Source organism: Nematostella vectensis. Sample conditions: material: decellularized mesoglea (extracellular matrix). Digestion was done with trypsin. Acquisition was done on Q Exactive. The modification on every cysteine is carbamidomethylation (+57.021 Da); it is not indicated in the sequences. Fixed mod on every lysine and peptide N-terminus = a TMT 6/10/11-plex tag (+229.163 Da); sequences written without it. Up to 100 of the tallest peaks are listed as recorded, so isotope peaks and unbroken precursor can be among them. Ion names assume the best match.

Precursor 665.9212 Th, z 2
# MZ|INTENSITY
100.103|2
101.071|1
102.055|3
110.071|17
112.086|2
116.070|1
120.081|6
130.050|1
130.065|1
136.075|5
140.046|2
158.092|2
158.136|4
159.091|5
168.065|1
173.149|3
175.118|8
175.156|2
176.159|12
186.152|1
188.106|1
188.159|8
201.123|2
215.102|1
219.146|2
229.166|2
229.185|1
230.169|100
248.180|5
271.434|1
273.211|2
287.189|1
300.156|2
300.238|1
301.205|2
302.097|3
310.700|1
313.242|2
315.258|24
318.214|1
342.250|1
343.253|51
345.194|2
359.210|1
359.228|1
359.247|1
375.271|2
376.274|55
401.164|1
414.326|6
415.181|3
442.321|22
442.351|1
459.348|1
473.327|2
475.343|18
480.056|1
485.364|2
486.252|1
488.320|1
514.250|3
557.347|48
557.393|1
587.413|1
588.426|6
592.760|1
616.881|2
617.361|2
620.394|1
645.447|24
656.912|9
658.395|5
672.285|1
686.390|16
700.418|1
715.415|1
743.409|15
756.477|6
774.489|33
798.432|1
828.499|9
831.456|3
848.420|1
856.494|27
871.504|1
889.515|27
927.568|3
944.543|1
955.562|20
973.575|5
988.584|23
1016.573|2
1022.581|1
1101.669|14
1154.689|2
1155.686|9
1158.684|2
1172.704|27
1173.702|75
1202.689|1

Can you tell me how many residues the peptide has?
8 residues long.

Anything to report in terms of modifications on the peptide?
No.

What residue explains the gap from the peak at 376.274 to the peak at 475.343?
The spacing of 99.069 matches valine (V), whose residue mass is 99.068.

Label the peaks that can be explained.
y1 +K: 376.274
y2 +V: 475.343
y3 +L: 588.426
y4 +G: 645.447
y5 +E: 774.489
y6 +D: 889.515
y7 +V: 988.584
b1 +L: 343.253
b2 +V: 442.321
b3 +D: 557.347
b4 +E: 686.390
b5 +G: 743.409
b6 +L: 856.494
b7 +V: 955.562
y1-NH3: 359.247
y5-H2O: 756.477
y6-H2O: 871.504
a1: 315.258
a2: 414.326
a4: 658.395
a5: 715.415
a6: 828.499
a7: 927.568
precursor-H2O++: 656.912
int(VD): 215.102
int(EGL): 300.156
int(DEG): 302.097
int(VDEG): 401.164
int(DEGL): 415.181
imm(E): 102.055
tag ion: 230.169

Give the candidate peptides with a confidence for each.
* LVDEGLVK | very high, 99%

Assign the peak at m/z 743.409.
m/z 743.409 corresponds to b5, i.e. the first 5 residues (LVDEG), charge 1+.

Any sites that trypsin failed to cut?
No.

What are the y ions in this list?
y1, y2, y3, y4, y5, y6 and y7.

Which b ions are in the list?
b1, b2, b3, b4, b5, b6 and b7.